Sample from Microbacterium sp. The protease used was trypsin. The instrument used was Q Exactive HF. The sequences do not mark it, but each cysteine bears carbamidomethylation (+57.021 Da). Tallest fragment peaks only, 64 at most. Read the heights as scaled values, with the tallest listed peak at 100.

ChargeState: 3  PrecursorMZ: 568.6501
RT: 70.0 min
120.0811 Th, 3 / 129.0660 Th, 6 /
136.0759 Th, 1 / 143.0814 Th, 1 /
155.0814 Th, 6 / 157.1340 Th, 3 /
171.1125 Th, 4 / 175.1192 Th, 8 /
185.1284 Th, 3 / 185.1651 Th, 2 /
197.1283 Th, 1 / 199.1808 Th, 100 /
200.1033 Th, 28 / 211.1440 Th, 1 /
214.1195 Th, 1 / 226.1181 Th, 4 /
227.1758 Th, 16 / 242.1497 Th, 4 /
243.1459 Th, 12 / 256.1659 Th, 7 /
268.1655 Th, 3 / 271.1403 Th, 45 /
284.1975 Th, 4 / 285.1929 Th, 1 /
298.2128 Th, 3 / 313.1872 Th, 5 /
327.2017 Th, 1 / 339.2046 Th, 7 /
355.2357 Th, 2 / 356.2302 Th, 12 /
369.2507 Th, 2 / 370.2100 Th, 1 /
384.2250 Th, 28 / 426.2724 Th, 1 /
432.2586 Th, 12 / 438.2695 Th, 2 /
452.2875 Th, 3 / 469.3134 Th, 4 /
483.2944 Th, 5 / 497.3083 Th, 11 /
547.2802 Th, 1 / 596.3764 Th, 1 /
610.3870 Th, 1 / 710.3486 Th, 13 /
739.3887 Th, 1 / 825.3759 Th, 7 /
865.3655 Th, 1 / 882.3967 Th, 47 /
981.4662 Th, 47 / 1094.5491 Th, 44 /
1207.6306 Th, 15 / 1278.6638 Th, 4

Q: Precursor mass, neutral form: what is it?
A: The calculation (m/z − 1.00728) × 3 returns 1702.928 Da.

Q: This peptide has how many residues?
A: The peptide is 16 residues long.

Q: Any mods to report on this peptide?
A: No, none to report.

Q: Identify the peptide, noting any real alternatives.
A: LIGAAAIIVGDYDKER (99%)

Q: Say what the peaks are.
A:
- 129.0660: int(GA)
- 136.0759: imm. Y
- 143.0814: int(AA)
- 157.1340: int(AI-CO)
- 171.1125: int(IG)
- 175.1192: y1+
- 185.1284: int(AI)
- 199.1808: a2+
- 200.1033: int(GAA)
- 214.1195: int(AAA)
- 227.1758: b2+
- 242.1497: int(IGA)
- 256.1659: int(AAI)
- 271.1403: int(GAAA)
- 284.1975: b3+
- 298.2128: int(AII)
- 313.1872: int(IGAA)
- 327.2017: int(AAAI)
- 355.2357: b4+
- 369.2507: int(AAII)
- 426.2724: b5+
- 432.2586: y3+
- 469.3134: a6+
- 497.3083: b6+
- 547.2802: y4+
- 710.3486: y5+
- 739.3887: y14++
- 825.3759: y6+
- 865.3655: y7-NH3+
- 882.3967: y7+
- 981.4662: y8+
- 1094.5491: y9+
- 1207.6306: y10+
- 1278.6638: y11+

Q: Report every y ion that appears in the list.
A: y1, y3, y4, y5, y6, y7, y8, y9, y10, y11 and y14.